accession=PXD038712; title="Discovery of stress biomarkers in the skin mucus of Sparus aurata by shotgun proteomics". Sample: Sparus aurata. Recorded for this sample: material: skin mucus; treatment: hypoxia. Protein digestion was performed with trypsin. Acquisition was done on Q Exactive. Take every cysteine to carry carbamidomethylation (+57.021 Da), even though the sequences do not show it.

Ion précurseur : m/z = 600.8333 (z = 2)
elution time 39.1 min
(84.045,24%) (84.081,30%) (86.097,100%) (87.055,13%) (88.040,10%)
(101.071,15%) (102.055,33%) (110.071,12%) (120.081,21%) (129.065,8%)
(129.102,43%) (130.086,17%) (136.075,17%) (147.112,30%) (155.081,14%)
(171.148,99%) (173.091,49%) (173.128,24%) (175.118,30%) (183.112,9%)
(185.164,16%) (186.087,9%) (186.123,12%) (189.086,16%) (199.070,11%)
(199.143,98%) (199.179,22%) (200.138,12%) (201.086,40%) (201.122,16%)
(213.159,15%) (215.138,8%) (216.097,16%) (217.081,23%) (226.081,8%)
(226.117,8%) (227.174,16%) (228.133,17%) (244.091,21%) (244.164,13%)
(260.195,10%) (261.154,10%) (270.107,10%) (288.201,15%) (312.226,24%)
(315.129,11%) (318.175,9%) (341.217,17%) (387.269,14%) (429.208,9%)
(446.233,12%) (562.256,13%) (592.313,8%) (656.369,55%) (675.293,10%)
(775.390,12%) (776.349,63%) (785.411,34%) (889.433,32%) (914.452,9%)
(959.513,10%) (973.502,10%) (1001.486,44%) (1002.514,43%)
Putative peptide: VVLLTNDQGNK (very high, 99%)
Modified residues: none
Molecular formula: C51H89N15O18
Theoretical neutral mass: 1199.6510 Da
Explained intensity: 47%
Order not shown by the fragments: T5-D7
Labelled peaks:
Q-NH3 immonium	84.045
K-NH3 immonium	84.081
L/I immonium	86.097
N immonium	87.055
D immonium	88.040
Q immonium	101.071
y1-H2O	129.102
y1-NH3	130.086
y1	147.112
a2	171.148
b2	199.143
y2	261.154
b3	312.226
y3	318.175
y4-NH3	429.208
y4	446.233
precursor-NH3(2+)	592.313
y7	776.349
y8	889.433
y9	1002.514
Further peaks fit a co-eluting peptide: AESEEGPDVLR/2 at m/z 601.29, with y1 175.118, b2 201.086, y2 288.201, y3 387.269, y6 656.369, y7 785.411, y8 914.452, y9 1001.486